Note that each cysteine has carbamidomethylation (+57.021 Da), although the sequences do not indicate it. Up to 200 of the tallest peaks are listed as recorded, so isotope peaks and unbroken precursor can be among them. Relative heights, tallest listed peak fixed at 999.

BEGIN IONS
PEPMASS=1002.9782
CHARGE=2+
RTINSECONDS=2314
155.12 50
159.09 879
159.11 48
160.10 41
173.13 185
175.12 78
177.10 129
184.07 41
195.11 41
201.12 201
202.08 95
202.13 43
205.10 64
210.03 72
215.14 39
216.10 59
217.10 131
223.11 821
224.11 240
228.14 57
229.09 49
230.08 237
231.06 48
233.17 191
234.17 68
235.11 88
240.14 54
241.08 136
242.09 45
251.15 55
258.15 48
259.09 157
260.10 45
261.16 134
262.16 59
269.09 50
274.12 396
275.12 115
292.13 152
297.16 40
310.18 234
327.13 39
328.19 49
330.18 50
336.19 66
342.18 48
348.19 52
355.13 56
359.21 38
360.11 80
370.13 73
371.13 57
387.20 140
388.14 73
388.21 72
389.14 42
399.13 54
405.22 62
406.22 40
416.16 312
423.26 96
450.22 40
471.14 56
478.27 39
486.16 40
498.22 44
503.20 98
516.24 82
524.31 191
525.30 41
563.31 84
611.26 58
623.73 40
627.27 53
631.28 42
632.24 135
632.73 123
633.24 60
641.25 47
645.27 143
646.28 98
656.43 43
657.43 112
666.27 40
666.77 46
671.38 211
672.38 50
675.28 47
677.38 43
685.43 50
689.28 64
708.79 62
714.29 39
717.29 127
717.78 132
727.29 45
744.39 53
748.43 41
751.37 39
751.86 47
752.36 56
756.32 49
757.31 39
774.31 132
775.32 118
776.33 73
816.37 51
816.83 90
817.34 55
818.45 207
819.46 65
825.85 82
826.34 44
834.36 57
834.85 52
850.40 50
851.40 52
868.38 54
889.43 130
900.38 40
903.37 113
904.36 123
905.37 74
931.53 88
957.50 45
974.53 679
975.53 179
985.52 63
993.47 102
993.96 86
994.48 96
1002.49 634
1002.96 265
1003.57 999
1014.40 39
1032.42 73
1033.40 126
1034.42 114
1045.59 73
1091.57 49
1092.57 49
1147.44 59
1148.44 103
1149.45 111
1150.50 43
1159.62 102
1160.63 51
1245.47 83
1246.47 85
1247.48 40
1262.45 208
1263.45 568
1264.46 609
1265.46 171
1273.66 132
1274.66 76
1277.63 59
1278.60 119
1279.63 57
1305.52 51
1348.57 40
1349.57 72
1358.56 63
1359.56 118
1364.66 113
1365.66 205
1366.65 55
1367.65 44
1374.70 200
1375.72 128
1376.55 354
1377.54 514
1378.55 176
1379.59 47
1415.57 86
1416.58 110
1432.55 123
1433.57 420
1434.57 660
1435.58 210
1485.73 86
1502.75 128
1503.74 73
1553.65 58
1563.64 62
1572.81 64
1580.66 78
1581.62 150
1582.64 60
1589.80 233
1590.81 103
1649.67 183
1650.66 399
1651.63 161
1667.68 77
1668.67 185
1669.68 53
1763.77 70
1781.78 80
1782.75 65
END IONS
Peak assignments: imm W = 159.09; imm W isotope = 160.10; a2 = 202.08; b2 = 230.08; y2 = 310.18; internal NNL = 342.18; internal DWS-H2O = 371.13; internal DWS = 389.14; b3-NH3 = 399.13; b3 = 416.16; y3 = 423.26; b4-NH3 = 486.16; b4 = 503.20; y4 = 524.31; y5 = 671.38; y5 isotope = 672.38; b6-H2O = 714.29; y6 = 818.45; y7 = 931.53; y8 = 1045.59; y9 = 1159.62; y9 isotope = 1160.63; y10 = 1273.66; y10 isotope = 1274.66; y11 = 1374.70; y12-NH3 = 1485.73; y13 = 1589.80; y13 isotope = 1590.81
What it could be:
1. NDWSQTNNNLFFTLYK [secure]
Modifications: none
Molecular formula: C92H129N23O28
Mass error: +2.0 ppm
Matched intensity: 17%
Cleavages seen: 13 of 15
Probably co-isolated: KEEEEEEEDDLGFSLFG (2+), giving y2 = 223.11; b2 = 258.15; y3 = 336.19; b4 = 516.24; b5 = 645.27; b6 = 774.31; b9 = 1147.44

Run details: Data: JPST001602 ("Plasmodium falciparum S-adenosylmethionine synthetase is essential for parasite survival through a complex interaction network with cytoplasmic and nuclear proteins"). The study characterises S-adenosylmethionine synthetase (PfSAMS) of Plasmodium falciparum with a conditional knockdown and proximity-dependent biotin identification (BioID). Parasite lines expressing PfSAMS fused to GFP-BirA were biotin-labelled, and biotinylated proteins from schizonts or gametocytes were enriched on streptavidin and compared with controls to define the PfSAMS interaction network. Conditions of this sample: organism: Plasmodium falciparum; strain: NF54; extract: streptavidin pull-down of biotinylated proteins; method: nanoLC-MS/MS Orbitrap Exploris 480 DDA positive mode. The proteins underwent trypsin digestion. Fragment ions were generated by HCD.